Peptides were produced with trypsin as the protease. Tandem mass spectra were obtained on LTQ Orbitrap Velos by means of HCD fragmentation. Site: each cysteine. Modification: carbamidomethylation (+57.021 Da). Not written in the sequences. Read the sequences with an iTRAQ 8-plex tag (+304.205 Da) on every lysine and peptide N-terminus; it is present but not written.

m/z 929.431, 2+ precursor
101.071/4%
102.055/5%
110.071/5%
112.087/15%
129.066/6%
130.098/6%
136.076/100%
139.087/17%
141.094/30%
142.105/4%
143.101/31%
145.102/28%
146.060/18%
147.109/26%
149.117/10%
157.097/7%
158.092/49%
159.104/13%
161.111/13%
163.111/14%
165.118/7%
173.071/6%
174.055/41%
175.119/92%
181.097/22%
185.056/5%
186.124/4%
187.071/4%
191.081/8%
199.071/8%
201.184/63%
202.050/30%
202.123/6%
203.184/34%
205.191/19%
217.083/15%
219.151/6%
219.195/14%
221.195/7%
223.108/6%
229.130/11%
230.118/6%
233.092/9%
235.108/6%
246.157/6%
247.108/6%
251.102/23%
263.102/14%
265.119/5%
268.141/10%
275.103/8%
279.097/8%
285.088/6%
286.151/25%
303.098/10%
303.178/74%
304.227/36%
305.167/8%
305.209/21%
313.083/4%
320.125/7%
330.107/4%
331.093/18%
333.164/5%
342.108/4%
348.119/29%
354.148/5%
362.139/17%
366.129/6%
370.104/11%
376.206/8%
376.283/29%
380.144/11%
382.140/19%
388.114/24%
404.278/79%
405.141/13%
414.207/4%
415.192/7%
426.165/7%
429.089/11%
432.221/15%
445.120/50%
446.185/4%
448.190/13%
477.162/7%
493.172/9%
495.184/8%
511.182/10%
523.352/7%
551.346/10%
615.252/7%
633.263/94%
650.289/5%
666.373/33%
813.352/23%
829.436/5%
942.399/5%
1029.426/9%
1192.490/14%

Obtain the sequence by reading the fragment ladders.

Neutral precursor mass: 1856.847 Da, from m/z 929.431 at charge 2+.

Beginning at water plus a proton (19.018), read the y ions from the C-terminus:
y1 175.119: +156.101 = R
y2 246.157: +71.038 = A
y3 303.178: +57.021 = G
y4 432.221: +129.043 = E
y 650.289: +218.068 = maybe A + M(+15.99), or M + S; order not shown
y 813.352: +163.063 = Y
y 942.399: +129.047 = E
y 1029.426: +87.027 = S
y 1192.490: +163.064 = Y
How far from the last y ion to MH+? 665.36 = an unresolved gap

Starting from a proton (1.007), the b series reads from the N-terminus:
b1 404.278: +403.271 = V with the terminal +304.21
b2 551.346: +147.068 = F
b3 666.373: +115.027 = D
b4 829.436: +163.063 = Y

These singly charged ions give only part of the sequence: VFDYSEY<218.068>EGAR.

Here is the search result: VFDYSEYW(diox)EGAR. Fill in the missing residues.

Gap 218.068 -> W(diox) (218.069)
The peptide's calculated mass is 1856.852 Da.

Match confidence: fairly high
Fragment matches: 136.08 immonium Y, 633.26 y5-NH3, 175.12 y1, 404.28 b1, 303.18 y3, 158.09 y1-NH3, 666.37 b3, 348.12 int DYS-H2O, 376.28 a1, 286.15 y3-NH3, 813.35 y6, 305.21 intact tag, 362.14 int YSE-H2O, 112.09 immonium R-NH3, 432.22 y4, 1192.49 y9, 405.14 int W(diox)EG, 229.13 y2-NH3, 380.14 int YSE, 551.35 b2, 511.18 int EYW(diox), 1029.43 y8, 493.17 int EYW(diox)-H2O, 426.17 int FDY, 415.19 y4-NH3, 523.35 a2, 246.16 y2, 366.13 int DYS, 942.40 y7, 102.06 immonium E, 829.44 b4, 650.29 y5, 414.21 y4-H2O